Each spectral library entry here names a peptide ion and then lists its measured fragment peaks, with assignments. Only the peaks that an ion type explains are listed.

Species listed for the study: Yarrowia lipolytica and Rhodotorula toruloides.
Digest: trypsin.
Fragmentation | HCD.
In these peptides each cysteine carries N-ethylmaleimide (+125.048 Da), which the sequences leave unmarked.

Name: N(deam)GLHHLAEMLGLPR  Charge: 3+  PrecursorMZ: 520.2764
Mz 175.118; i 3; annotation y1
Mz 255.144; i 7; annotation y2-NH3
Mz 272.171; i 9; annotation y2
Mz 278.183; i 4; annotation y5++
Mz 328.166; i 3; annotation b6-H2O++
Mz 337.173; i 9; annotation b6++
Mz 343.704; i 3; annotation y6++
Mz 372.692; i 24; annotation b7++
Mz 385.256; i 6; annotation y3
Mz 428.207; i 3; annotation b8-H2O++
Mz 428.700; i 3; annotation b8-NH3++
Mz 437.213; i 64; annotation b8++
Mz 442.276; i 100; annotation y4
Mz 493.728; i 3; annotation b9-H2O++
Mz 502.733; i 33; annotation b9++
Mz 514.272; i 6; annotation precursor-H2O+++
Mz 555.360; i 51; annotation y5
Mz 559.275; i 6; annotation b10++
Mz 560.257; i 12; annotation b5
Mz 568.812; i 3; annotation y10++
Mz 587.788; i 5; annotation b11++
Mz 637.342; i 5; annotation y11++
Mz 673.342; i 9; annotation b6
Mz 686.400; i 24; annotation y6
Mz 744.377; i 10; annotation b7
Mz 797.428; i 3; annotation y7-H2O
Mz 815.442; i 17; annotation y7
Mz 873.421; i 40; annotation b8
Mz 886.476; i 6; annotation y8
Mz 976.466; i 2; annotation a9
Mz 1004.460; i 27; annotation b9
Confidence in the match: very high

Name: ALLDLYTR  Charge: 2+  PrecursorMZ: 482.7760
Mz 136.075; i 2; annotation immonium Y
Mz 157.133; i 63; annotation a2
Mz 175.119; i 5; annotation y1
Mz 185.128; i 33; annotation b2
Mz 199.180; i 4; annotation int LL-CO
Mz 201.123; i 3; annotation int LD-CO
Mz 227.175; i 2; annotation int LL
Mz 229.118; i 6; annotation int LD
Mz 259.140; i 1; annotation y2-NH3
Mz 276.167; i 4; annotation y2
Mz 298.213; i 3; annotation b3
Mz 342.203; i 3; annotation int LLD
Mz 390.717; i 4; annotation y6++
Mz 413.240; i 5; annotation b4
Mz 422.204; i 1; annotation y3-NH3
Mz 439.231; i 17; annotation y3
Mz 447.258; i 2; annotation y7++
Mz 552.315; i 36; annotation y4
Mz 667.341; i 75; annotation y5
Mz 762.413; i 1; annotation y6-H2O
Mz 780.425; i 100; annotation y6
Mz 893.509; i 3; annotation y7
Confidence in the match: very high

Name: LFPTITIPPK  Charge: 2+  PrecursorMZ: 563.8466
Mz 120.080; i 27; annotation immonium F
Mz 129.102; i 6; annotation y1-H2O
Mz 147.112; i 4; annotation y1
Mz 171.113; i 4; annotation int PT-CO
Mz 187.143; i 3; annotation int TI-CO
Mz 197.127; i 7; annotation int TI-H2O
Mz 199.106; i 5; annotation int PT
Mz 211.144; i 6; annotation int IP
Mz 215.137; i 4; annotation int TI
Mz 233.164; i 42; annotation a2
Mz 244.167; i 6; annotation y2
Mz 261.159; i 13; annotation b2
Mz 341.217; i 36; annotation y3
Mz 413.238; i 5; annotation int PTIT
Mz 433.770; i 100; annotation y8++
Mz 668.432; i 9; annotation y6
Mz 769.479; i 14; annotation y7
Mz 866.532; i 52; annotation y8
Confidence in the match: very high

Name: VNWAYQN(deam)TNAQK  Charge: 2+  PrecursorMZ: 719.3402
Mz 129.101; i 3; annotation y1-H2O
Mz 130.085; i 3; annotation y1-NH3
Mz 136.075; i 5; annotation immonium Y
Mz 147.112; i 7; annotation y1
Mz 159.090; i 48; annotation immonium W
Mz 186.122; i 4; annotation a2
Mz 197.091; i 9; annotation b2-NH3
Mz 214.117; i 42; annotation b2
Mz 230.127; i 8; annotation int WA-CO
Mz 258.122; i 12; annotation int WA
Mz 273.133; i 7; annotation int NW-CO
Mz 275.170; i 5; annotation y2
Mz 292.128; i 4; annotation int YQ
Mz 301.128; i 10; annotation int NW
Mz 346.207; i 8; annotation y3
Mz 372.165; i 12; annotation int NWA
Mz 382.190; i 10; annotation b3-H2O
Mz 383.170; i 8; annotation b3-NH3
Mz 400.196; i 33; annotation b3
Mz 421.188; i 4; annotation int WAY
Mz 454.207; i 10; annotation b4-NH3
Mz 460.251; i 8; annotation y4
Mz 471.235; i 14; annotation b4
Mz 484.226; i 4; annotation y8++
Mz 561.298; i 25; annotation y5
Mz 604.272; i 9; annotation y10-NH3++
Mz 612.784; i 13; annotation y10++
Mz 676.324; i 52; annotation y6
Mz 710.826; i 7; annotation precursor-NH3++
Mz 786.369; i 8; annotation y7-H2O
Mz 787.356; i 35; annotation y7-NH3
Mz 804.382; i 23; annotation y7
Mz 949.436; i 4; annotation y8-H2O
Mz 950.421; i 6; annotation y8-NH3
Mz 967.445; i 100; annotation y8
Mz 1021.448; i 4; annotation y9-NH3
Mz 1038.482; i 65; annotation y9
Mz 1224.561; i 35; annotation y10
Confidence in the match: very high